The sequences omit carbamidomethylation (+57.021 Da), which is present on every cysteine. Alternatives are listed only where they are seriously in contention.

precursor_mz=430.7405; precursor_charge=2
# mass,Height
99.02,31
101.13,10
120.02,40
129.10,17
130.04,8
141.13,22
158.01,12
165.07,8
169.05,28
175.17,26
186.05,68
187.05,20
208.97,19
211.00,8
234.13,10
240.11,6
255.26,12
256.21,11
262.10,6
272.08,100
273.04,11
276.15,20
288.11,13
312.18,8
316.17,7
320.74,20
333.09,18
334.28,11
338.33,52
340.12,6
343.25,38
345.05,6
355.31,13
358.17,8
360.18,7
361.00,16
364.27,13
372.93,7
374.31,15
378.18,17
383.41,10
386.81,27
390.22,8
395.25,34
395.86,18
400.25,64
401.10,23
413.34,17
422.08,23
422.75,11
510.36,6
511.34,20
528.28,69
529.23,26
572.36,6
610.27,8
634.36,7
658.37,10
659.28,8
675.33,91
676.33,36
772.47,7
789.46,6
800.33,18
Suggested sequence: ANFQKPR (0.99)
Precursor mass error: +0.0 ppm | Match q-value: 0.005 | Taxon: Homo sapiens | Termini: one end was not made by the enzyme
Identified fragments: 120.02 [immonium F] | 158.01 [a2 or y1-NH3] | 169.05 [b2-NH3] | 175.17 [y1] | 186.05 [b2] | 272.08 [y2] | 316.17 [b3-NH3] | 333.09 [b3] | 338.33 [y5^2] | 395.25 [y6^2] | 400.25 [y3] | 401.10 [y3 13C] | 510.36 [y4-H2O] | 528.28 [y4] | 529.23 [y4 13C] | 572.36 [b5-NH3] | 658.37 [y5-NH3 or a6] | 675.33 [y5] | 676.33 [y5 13C] | 772.47 [y6-NH3] | 789.46 [y6]

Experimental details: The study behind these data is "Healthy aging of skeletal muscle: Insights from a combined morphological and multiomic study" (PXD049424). The material is from Homo sapiens. Conditions of this sample: material: skeletal muscle biopsy; clinical group: healthy (no neuromuscular disorder); extract: whole tissue protein lysate, tryptic digest. The digesting enzyme was trypsin. Note that the data were acquired on Orbitrap Fusion Lumos with HCD fragmentation. Expect fragment mass errors of up to 0.5 m/z.